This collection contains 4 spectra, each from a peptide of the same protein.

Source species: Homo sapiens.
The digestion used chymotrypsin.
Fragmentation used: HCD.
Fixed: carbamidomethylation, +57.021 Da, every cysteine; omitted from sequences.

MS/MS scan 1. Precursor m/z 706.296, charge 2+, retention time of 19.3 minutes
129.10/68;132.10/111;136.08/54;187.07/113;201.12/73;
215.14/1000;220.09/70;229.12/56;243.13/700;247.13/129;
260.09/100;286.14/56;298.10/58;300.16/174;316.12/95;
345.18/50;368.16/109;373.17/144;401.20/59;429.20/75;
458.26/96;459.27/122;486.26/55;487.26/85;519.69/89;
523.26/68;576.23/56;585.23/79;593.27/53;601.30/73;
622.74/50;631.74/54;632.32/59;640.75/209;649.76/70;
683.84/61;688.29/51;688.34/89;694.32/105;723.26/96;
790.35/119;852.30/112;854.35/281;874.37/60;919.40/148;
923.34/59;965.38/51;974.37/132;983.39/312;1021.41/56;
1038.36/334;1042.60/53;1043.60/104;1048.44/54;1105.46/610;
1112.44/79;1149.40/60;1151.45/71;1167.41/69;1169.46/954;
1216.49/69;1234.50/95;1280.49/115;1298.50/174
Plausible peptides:
1. LEGEECRM(ox)SGDL (prob. 0.99)
Ion assignments: 132.10 (y1) | 247.13 (y2) | 694.32 (y6) | 854.35 (y7) | 983.39 (y8) | 1112.44 (y9) | 1169.46 (y10) | 585.23 (y10++) | 1298.50 (y11) | 649.76 (y11++) | 243.13 (b2) | 300.16 (b3) | 429.20 (b4) | 874.37 (b7) | 1021.41 (b8) | 1280.49 (b11) | 640.75 (b11++) | 229.12 (y2-H2O) | 286.14 (y3-H2O) | 373.17 (y4-H2O) | 790.35 (y7-CH4SO) | 919.40 (y8-CH4SO) | 965.38 (y8-H2O) | 1048.44 (y9-CH4SO) | 1105.46 (y10-CH4SO) | 1151.45 (y10-H2O) | 576.23 (y10-H2O++) | 1234.50 (y11-CH4SO) | 1216.49 (b11-CH4SO) | 631.74 (b11-H2O++) | 215.14 (a2) | 401.20 (a4) | 187.07 (internal-EG) | 260.09 (internal-SGD) | 298.10 (internal-EGE-H2O) | 316.12 (internal-EGE)

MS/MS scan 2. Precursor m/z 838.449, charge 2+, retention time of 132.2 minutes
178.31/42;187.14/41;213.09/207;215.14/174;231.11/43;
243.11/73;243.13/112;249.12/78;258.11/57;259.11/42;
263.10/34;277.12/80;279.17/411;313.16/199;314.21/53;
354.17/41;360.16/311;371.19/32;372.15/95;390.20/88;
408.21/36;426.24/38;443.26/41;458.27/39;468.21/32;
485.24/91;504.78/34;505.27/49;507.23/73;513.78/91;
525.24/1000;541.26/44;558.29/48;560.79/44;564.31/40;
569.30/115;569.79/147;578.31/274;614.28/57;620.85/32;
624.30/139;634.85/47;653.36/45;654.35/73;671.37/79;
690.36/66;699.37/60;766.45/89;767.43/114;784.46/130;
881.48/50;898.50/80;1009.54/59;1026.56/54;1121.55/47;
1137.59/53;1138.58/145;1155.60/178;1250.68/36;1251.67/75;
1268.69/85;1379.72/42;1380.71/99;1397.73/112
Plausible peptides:
1. QSKVDLLNQEIEFL (prob. 0.99)
Ion assignments: 279.17 (y2) | 408.21 (y3) | 443.26 (b4) | 558.29 (b5) | 671.37 (b6) | 784.46 (b7) | 898.50 (b8) | 1026.56 (b9) | 513.78 (b9++) | 1155.60 (b10) | 578.31 (b10++) | 1268.69 (b11) | 634.85 (b11++) | 1397.73 (b12) | 699.37 (b12++) | 390.20 (y3-H2O) | 426.24 (b4-NH3) | 541.26 (b5-NH3) | 653.36 (b6-H2O) | 654.35 (b6-NH3) | 766.45 (b7-H2O) | 767.43 (b7-NH3) | 881.48 (b8-NH3) | 1009.54 (b9-NH3) | 504.78 (b9-H2O++) | 505.27 (b9-NH3++) | 1137.59 (b10-H2O) | 1138.58 (b10-NH3) | 569.30 (b10-H2O++) | 569.79 (b10-NH3++) | 1250.68 (b11-H2O) | 1251.67 (b11-NH3) | 1379.72 (b12-H2O) | 1380.71 (b12-NH3) | 690.36 (b12-H2O++) | 215.14 (internal-EI-CO) | 243.11 (internal-NQ) | 243.13 (internal-EI) | 249.12 (internal-EF-CO) | 258.11 (internal-QE) | 259.11 (internal-EF-H2O) | 277.12 (internal-EF) | 371.19 (internal-QEI) | 372.15 (internal-NQE) | 485.24 (internal-LNQE)

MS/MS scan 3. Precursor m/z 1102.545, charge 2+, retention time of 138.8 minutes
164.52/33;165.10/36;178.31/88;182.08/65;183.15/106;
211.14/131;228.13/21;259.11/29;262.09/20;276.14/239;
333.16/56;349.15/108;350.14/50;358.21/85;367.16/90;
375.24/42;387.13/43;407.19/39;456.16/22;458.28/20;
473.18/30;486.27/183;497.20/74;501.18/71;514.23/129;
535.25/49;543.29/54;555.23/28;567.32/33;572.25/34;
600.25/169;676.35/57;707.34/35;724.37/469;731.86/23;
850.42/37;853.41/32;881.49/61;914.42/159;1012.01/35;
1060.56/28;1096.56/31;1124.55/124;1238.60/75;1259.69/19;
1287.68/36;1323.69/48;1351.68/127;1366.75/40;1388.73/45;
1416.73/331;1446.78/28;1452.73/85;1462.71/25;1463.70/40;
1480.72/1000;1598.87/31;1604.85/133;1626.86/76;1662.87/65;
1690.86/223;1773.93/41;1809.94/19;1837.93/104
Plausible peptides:
1. (pyro)-QQM(ox)NVGTRPINLEPIFQGY (prob. 0.99)
Ion assignments: 182.08 (y1) | 367.16 (y3) | 514.23 (y4) | 724.37 (y6) | 853.41 (y7) | 1446.78 (y12) | 1604.85 (y14) | 387.13 (b3) | 501.18 (b4) | 600.25 (b5) | 914.42 (b8) | 1124.55 (b10) | 1238.60 (b11) | 1351.68 (b12) | 676.35 (b12++) | 1480.72 (b13) | 1690.86 (b15) | 1837.93 (b16) | 1012.01 (b18++) | 349.15 (y3-H2O) | 350.14 (y3-NH3) | 497.20 (y4-NH3) | 707.34 (y6-NH3) | 850.42 (b8-CH4SO) | 1060.56 (b10-CH4SO) | 1287.68 (b12-CH4SO) | 1416.73 (b13-CH4SO) | 1462.71 (b13-H2O) | 1463.70 (b13-NH3) | 731.86 (b13-H2O++) | 1626.86 (b15-CH4SO) | 1773.93 (b16-CH4SO) | 473.18 (a4) | 572.25 (a5) | 1096.56 (a10) | 1323.69 (a12) | 1452.73 (a13) | 1662.87 (a15) | 1809.94 (a16) | 183.15 (internal-PI-CO) | 211.14 (internal-PI) | 228.13 (internal-IN) | 262.09 (internal-M(ox)N) | 276.14 (internal-FQ) | 333.16 (internal-FQG) | 358.21 (internal-PIF) | 486.27 (internal-PIFQ) | 543.29 (internal-PIFQG) | 567.32 (internal-PINLE)

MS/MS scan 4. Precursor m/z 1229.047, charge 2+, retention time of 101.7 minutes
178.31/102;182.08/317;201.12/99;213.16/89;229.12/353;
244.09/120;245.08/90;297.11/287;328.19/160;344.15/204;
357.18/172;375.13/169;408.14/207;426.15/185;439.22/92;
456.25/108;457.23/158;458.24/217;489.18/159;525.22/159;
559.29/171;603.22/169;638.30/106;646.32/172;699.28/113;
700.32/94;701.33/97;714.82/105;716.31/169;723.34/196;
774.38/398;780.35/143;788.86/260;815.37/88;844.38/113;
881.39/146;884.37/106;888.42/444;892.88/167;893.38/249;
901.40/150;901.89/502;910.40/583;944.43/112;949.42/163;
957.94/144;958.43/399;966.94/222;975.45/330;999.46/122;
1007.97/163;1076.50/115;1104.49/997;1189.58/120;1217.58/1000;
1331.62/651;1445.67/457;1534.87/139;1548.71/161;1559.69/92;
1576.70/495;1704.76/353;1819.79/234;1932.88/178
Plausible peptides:
1. TAERTSQNSELNNMQDLVEDY (prob. 0.99)
Ion assignments: 182.08 (y1) | 297.11 (y2) | 426.15 (y3) | 525.22 (y4) | 638.30 (y5) | 881.39 (y7) | 458.24 (b4) | 559.29 (b5) | 646.32 (b6) | 774.38 (b7) | 888.42 (b8) | 975.45 (b9) | 1104.49 (b10) | 1217.58 (b11) | 1331.62 (b12) | 1445.67 (b13) | 723.34 (b13++) | 1576.70 (b14) | 788.86 (b14++) | 1704.76 (b15) | 1819.79 (b16) | 910.40 (b16++) | 1932.88 (b17) | 966.94 (b17++) | 408.14 (y3-H2O) | 958.43 (b9-NH3) | 714.82 (b13-NH3++) | 1559.69 (b14-NH3) | 780.35 (b14-NH3++) | 844.38 (b15-NH3++) | 901.40 (b16-H2O++) | 901.89 (b16-NH3++) | 957.94 (b17-H2O++) | 1007.97 (b18-NH3++) | 1076.50 (a10) | 1189.58 (a11) | 1548.71 (a14) | 201.12 (internal-DL-CO) | 213.16 (internal-LV) | 229.12 (internal-DL) | 244.09 (internal-QD) | 245.08 (internal-ED) | 328.19 (internal-DLV) | 344.15 (internal-VED) | 357.18 (internal-ELN) | 375.13 (internal-MQD) | 456.25 (internal-QDLV) | 457.23 (internal-DLVE) | 489.18 (internal-NMQD)

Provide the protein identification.
Keratin, type II cytoskeletal 2 epidermal (KRT2, P35908).

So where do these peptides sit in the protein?
QQMNVGTRPINLEPIFQGY (214-232), TAERTSQNSELNNMQDLVEDY (244-264), QSKVDLLNQEIEFL (300-313), LEGEECRMSGDL (484-495).

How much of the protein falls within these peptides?
10% (66 of 639 residues).